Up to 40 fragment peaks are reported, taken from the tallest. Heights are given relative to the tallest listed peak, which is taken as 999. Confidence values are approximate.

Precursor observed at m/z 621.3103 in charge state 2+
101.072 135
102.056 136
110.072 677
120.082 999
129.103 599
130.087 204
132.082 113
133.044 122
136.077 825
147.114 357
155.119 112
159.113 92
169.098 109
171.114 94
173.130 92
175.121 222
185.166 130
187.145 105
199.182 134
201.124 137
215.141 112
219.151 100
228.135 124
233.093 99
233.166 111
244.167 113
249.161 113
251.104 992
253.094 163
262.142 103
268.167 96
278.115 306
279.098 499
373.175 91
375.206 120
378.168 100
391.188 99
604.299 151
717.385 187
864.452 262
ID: DYVFINVEDK
Match confidence: 99%
Modified residues: none; Calculated mass: 1240.5976 Da; Bonds covered: 7 of 9; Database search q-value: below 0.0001; Source protein: protein disulfide-isomerase (PDI1, A0A1D8PR99); Species: Candida albicans; Residues whose order the peaks leave open: D1-Y2, N6-V7
Annotation: 147.114 -> y1 +K; 262.142 -> y2 +D; 391.188 -> y3 +E; 604.299 -> y5 +NV; 717.385 -> y6 +I; 864.452 -> y7 +F; 279.098 -> b2 +DY; 378.168 -> b3 +V; 129.103 -> y1-H2O; 130.087 -> y1-NH3; 373.175 -> y3-H2O; 251.104 -> a2; 228.135 -> int. IN; 375.206 -> int. FIN; 102.056 -> imm E; 120.082 -> imm F; 136.077 -> imm Y

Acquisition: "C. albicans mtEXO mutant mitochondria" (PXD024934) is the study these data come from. The sample is from Candida albicans. Recorded for this sample: material: isolated mitochondria; extract: FASP trypsin digest. Protein digestion was performed with trypsin. Mass spectrometer: LTQ Orbitrap Elite. Fragmentation method: HCD.